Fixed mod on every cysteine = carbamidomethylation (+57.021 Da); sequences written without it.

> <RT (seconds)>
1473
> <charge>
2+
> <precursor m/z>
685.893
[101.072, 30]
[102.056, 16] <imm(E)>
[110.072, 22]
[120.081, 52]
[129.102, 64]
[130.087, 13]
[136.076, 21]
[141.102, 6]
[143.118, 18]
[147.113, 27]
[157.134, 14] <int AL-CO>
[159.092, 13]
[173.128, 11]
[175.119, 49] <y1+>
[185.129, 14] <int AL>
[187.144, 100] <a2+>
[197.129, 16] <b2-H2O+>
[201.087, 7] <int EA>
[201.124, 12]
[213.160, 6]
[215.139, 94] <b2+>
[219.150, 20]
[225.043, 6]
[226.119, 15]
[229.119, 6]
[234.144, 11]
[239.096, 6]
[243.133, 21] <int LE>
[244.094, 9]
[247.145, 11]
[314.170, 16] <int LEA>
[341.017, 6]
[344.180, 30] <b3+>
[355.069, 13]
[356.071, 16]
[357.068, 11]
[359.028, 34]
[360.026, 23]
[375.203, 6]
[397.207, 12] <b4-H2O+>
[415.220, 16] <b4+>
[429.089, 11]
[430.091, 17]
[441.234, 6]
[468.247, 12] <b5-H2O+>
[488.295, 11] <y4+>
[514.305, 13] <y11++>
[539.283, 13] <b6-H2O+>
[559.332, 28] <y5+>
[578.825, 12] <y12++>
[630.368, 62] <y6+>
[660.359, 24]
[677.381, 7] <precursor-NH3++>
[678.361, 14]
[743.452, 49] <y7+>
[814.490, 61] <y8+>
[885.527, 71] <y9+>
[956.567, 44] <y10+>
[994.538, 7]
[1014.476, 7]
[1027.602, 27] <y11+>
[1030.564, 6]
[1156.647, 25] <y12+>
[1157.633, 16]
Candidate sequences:
#1 TLEAAAALAAANKR (prob. 0.99)
Backbone bonds with an ion: 10 of 13; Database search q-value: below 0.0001; Residues whose order the peaks leave open: T1-L2, A11-K13

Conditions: Digest: trypsin. Data were collected with HCD fragmentation on Q Exactive HF.